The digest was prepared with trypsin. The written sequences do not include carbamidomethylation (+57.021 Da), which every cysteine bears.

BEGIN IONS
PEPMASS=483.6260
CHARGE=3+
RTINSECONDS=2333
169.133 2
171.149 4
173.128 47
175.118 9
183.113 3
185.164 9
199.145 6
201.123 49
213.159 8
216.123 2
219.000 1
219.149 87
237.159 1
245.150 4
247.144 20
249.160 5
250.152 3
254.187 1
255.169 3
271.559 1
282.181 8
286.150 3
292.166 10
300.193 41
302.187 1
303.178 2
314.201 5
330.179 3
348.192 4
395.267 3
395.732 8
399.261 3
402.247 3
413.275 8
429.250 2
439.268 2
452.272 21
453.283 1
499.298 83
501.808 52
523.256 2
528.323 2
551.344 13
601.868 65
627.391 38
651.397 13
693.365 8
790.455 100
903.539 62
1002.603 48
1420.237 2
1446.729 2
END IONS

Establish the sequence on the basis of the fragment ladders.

The precursor at m/z 483.6260, charge 3+, has a neutral mass of 1447.856 Da.

Take water plus a proton (19.018) as the start and read the y series from the C-terminus:
y1 175.118: +156.100 = R
y2 303.178: +128.060 = Q
y3 402.247: +99.069 = V
y4 499.298: +97.051 = P
y5 627.391: +128.093 = K
y6 790.455: +163.064 = Y
y7 903.539: +113.084 = L/I
y8 1002.603: +99.064 = V
Interval from the last y ion to the full peptide (MH+): 446.26 = residues not identified by this step

b ladder, read from the N-terminal end, beginning with a proton (1.007):
b2 247.144: +246.137 = a gap (could be F + V, in either order)
b3 348.192: +101.048 = T

From b 348.192, y 1002.603 and the neutral mass: 99.08 = V

The steps fix (246.137 Da)TVVLYKPVQR, where a mass stands for residues that they leave open. L = Leu or Ile.

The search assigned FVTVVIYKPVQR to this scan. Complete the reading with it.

Gap 246.137 -> FV (246.137)
Whole peptide: calculated 1447.855 Da, measured 1447.856.

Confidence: 0.99
Identified fragments:
171.149 int(VV-CO)
173.128 int(VT-CO)
175.118 y1
183.113 int(VT-H2O)
185.164 int(VI-CO)
199.145 int(VV)
201.123 int(VT)
213.159 int(VI)
219.149 a2
247.144 b2
250.152 y4^2
282.181 int(VTV-H2O)
286.150 y2-NH3
292.166 int(YK)
300.193 int(VTV)
303.178 y2
314.201 y5^2
330.179 b3-H2O
348.192 b3
395.732 y6^2
399.261 int(VTVV)
402.247 y3
413.275 int(TVVI)
429.250 b4-H2O
452.272 y7^2
453.283 int(KPVQ)
499.298 y4
501.808 y8^2
528.323 b5-H2O
551.344 y9^2
601.868 y10^2
627.391 y5
651.397 y11^2
790.455 y6
903.539 y7
1002.603 y8